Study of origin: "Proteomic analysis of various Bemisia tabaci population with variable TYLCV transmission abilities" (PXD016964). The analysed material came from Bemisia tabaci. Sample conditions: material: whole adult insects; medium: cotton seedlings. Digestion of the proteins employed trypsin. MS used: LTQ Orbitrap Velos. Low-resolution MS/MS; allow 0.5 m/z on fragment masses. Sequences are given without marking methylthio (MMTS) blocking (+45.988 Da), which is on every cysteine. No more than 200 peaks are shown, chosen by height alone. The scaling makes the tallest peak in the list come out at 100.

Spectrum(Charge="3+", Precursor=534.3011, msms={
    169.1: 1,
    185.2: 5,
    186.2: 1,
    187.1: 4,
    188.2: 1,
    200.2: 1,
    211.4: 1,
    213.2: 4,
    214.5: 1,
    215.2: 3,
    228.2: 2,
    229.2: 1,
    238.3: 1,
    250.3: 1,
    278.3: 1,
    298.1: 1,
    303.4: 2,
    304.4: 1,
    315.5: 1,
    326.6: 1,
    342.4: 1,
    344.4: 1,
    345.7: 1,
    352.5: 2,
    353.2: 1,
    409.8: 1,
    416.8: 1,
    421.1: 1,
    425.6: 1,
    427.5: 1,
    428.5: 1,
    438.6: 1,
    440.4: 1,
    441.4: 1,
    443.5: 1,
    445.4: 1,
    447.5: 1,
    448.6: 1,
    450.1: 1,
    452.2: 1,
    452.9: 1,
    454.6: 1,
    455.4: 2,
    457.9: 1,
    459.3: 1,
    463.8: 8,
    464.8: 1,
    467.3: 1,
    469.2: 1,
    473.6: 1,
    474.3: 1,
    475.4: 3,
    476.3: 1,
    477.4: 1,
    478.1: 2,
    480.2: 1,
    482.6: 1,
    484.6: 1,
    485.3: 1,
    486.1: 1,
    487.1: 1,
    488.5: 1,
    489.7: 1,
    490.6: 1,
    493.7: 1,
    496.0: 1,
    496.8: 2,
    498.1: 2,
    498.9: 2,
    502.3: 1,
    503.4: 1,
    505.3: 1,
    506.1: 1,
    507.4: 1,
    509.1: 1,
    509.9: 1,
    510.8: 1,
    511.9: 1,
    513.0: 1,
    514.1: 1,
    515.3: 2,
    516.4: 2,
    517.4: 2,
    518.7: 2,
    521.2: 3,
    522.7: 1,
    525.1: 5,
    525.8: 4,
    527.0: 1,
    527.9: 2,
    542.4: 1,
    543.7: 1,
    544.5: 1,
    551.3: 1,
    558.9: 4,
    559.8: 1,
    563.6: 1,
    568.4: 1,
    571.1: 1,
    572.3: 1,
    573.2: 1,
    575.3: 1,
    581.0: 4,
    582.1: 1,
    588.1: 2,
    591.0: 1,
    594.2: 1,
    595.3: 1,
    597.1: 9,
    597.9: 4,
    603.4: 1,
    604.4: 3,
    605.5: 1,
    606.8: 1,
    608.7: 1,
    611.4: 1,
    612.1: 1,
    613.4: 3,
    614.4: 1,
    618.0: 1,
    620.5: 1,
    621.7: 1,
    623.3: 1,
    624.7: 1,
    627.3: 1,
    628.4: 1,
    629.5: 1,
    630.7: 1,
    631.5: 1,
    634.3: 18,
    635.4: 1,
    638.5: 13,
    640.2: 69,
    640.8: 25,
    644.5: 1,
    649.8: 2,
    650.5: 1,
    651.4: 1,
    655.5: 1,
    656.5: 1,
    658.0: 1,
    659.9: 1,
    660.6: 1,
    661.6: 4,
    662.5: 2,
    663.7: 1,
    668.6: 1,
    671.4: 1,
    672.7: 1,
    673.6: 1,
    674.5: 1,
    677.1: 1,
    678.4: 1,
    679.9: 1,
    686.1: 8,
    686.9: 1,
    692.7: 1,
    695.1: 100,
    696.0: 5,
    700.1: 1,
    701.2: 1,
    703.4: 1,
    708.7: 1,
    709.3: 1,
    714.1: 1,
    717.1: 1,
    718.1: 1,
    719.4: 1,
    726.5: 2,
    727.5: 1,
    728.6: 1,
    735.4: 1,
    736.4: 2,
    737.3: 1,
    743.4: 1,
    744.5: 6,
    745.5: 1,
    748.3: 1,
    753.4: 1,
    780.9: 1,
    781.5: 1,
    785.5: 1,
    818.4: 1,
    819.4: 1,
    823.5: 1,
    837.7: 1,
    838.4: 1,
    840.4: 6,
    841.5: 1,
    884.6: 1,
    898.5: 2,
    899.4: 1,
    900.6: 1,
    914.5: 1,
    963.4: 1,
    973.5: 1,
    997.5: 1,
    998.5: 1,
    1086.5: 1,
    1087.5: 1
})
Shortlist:
- LVIDTLKDVEGDRK, probability 99%
PTMs: none; Elemental formula: C69H121N19O24; Monoisotopic mass: 1599.8832 Da; From protein: Prefoldin subunit 2 (BEMITA_LOCUS7248, A0A9P0A7Q5); Species: Bemisia tabaci; Residues the ladder does not order: T5-D8, G11-D12, R13-K14
Peak identities: a2 = 185.2 | b2 = 213.2 | y2 = 303.4 | y12^3+ = 463.8 | y4 = 475.4 | y4 M+1 = 476.3 | y13^3+ = 496.8 | y10^2+ = 581.0 | y5 = 604.4 | y5 M+1 = 605.5 | y11^2+ = 638.5 | b12-H2O^2+ = 640.8 | y12-H2O^2+ = 686.1 | y12^2+ = 695.1 | y13^2+ = 744.5 | b8 = 898.5 | b8 M+1 = 899.4